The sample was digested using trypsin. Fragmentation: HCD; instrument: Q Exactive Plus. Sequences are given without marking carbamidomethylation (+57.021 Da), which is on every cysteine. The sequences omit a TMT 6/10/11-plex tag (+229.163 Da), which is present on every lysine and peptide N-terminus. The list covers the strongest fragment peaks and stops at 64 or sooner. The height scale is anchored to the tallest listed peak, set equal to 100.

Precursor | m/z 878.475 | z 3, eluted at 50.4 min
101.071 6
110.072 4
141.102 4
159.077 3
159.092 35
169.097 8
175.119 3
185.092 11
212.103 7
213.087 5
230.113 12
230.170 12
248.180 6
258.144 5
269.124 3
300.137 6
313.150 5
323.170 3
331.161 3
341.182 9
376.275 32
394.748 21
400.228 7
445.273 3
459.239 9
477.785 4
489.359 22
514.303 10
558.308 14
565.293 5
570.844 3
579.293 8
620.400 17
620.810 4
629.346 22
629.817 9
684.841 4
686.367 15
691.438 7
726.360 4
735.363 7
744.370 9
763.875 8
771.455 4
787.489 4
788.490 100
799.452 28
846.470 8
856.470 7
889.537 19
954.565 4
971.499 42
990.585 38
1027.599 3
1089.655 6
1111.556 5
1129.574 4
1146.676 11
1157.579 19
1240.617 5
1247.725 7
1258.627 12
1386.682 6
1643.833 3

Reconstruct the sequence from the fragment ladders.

The precursor, m/z 878.475 with charge state 3+, has neutral mass 2632.403 Da.

y ions in order from the C-terminus, measured from water plus a proton (19.018):
y1 376.275: +357.257 = K(+229.16)
y2 489.359: +113.084 = L/I
y3 620.400: +131.041 = M
y4 691.438: +71.038 = A
y5 788.490: +97.052 = P
y6 889.537: +101.047 = T
y7 990.585: +101.048 = T
y8 1089.655: +99.070 = V
y9 1146.676: +57.021 = G
y10 1247.725: +101.049 = T
Taking the last y ion from MH+ leaves 1385.69 = unidentified residues

b ladder (N-terminus first), start = proton (1.007):
b2 459.239: +458.232 = a gap that fits D + N, after taking off the terminal +229.16 (order open)
b3 558.308: +99.069 = V
b4 629.346: +71.038 = A
b5 686.367: +57.021 = G
b6 799.452: +113.085 = L/I
b7 856.470: +57.018 = G
b8 971.499: +115.029 = D
b9 1157.579: +186.080 = W
b10 1258.627: +101.048 = T
b11 1386.682: +128.055 = Q
b? 1643.833: +257.151 = a gap that fits R + T (order open)

Putting the steps together: [458.232 Da]VAGLGDWTQTGVTTPAMLK. This is not a full sequence. Mass does not tell L from I, so L stands for either.

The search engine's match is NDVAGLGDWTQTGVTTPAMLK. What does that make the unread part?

458.232: [TMT6plex]-ND, 458.233 by calculation
Total: 2632.394 Da calculated, 2632.403 Da from the precursor.

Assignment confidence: confident
Interpreted peaks:
Imm-Q	101.071
PA-CO internal	141.102
TG internal	159.077
Imm-W	159.092
PA internal	169.097
TQ-H2O internal	212.103
TQ internal	230.113
cleaved tag	230.170
TGV internal	258.144
PAM internal	300.137
TQT-H2O internal	313.150
TQT internal	331.161
y1	376.275
y5^2	394.748
y6^2	445.273
b2	459.239
y2	489.359
b3	558.308
y3	620.400
b4	629.346
b5	686.367
y4	691.438
a6	771.455
y5	788.490
b6	799.452
b7	856.470
y6	889.537
b8	971.499
y7	990.585
y8	1089.655
y9	1146.676
b9	1157.579
b10-H2O	1240.617
y10	1247.725
b10	1258.627
b11	1386.682
b14	1643.833